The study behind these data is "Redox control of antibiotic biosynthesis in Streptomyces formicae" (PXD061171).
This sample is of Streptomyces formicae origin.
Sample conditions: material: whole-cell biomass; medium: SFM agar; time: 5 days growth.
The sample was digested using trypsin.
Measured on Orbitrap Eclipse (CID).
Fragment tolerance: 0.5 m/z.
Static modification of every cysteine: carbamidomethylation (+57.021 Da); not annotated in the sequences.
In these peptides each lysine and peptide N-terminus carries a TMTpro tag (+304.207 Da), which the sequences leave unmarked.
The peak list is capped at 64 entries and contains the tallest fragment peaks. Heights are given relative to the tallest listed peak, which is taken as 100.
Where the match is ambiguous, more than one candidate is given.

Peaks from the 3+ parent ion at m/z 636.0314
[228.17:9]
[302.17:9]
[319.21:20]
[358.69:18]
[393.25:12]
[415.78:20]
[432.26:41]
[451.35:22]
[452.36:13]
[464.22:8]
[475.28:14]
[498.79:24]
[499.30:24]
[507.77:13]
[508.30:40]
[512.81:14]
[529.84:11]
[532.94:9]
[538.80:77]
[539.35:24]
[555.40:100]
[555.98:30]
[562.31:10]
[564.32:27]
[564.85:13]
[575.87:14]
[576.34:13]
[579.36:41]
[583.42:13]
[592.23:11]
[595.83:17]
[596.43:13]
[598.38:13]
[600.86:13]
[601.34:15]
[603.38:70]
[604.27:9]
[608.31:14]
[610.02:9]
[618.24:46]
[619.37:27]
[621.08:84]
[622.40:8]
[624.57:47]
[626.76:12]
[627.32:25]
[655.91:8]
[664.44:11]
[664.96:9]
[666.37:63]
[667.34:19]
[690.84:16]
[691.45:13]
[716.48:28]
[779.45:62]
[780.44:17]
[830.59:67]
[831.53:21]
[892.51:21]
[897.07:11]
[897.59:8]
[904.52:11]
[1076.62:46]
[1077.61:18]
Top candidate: AVQINPSILSADFAR, probability 99%
Modified residues: only the fixed ones
Cleavages seen: 10 of 14
Protein's organism: Streptomyces formicae
Neutral mass: 1905.072 Da
Order taken from the database: A1-V2, P6-S7, F13-R15
Assigned peaks: y(3)+ (393.25); y(4)+ (508.30); y(5)+ (579.36); y(6)+ (666.37); y(7)+ (779.45); y(8)+ (892.51); y(10)+ (1076.62); y(10)++ (538.80); y(11)++ (595.83); b(2)+ (475.28); b(3)+ (603.38); b(5)+ (830.59); b(7)++ (507.77); b(8)++ (564.32); b(9)++ (621.08); b(10)++ (664.44); y(2)-H2O+ (228.17); y(5)-NH3+ (562.31); b(7)-H2O++ (498.79); b(8)-H2O++ (555.40); b(4)+ or y(13)++ (716.48); b(3)+ iso1 (604.27); y(6)+ iso1 (667.34); y(7)+ iso1 (780.44); b(5)+ iso1 (831.53); y(10)+ iso1 (1077.61)